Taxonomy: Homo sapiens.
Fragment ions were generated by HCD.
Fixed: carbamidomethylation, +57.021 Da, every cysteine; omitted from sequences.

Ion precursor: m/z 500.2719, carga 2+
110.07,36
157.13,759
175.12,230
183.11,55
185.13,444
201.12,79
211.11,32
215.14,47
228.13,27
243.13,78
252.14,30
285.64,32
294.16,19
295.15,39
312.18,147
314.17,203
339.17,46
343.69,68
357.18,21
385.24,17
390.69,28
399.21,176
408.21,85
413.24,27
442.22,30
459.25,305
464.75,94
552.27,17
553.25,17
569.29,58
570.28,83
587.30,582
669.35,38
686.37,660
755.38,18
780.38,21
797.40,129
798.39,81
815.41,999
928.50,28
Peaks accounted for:
110.07	imm H
157.13	a2
175.12	y1
185.13	b2
215.14	LE-28 internal
228.13	VQ internal
243.13	LE internal
285.64	y4-17^2
294.16	y4^2
295.15	y2-17
312.18	y2
314.17	b3
339.17	EVQ-18 internal
343.69	y5^2
357.18	EVQ internal
385.24	a4
399.21	y6-18^2
408.21	y6^2
413.24	b4
442.22	y3-17
459.25	y3
464.75	y7^2
569.29	y4-18
570.28	y4-17
587.30	y4
669.35	y5-17
686.37	y5
797.40	y6-18
798.39	y6-17
815.41	y6
928.50	y7
Suggested sequence: ALEVQFHR
Assignment confidence: confident
Other contenders: none found
PTMs: none
Chemical formula: C45H70N14O12
Mass error: -0.5 ppm
Explained intensity: 95%
Backbone bonds with an ion: 7 of 7
Protein: Regulator of nonsense transcripts 3A (UPF3A, Q9H1J1)
Position in protein: 28-35
Organism: Homo sapiens
Order not fixed by the main ion series: none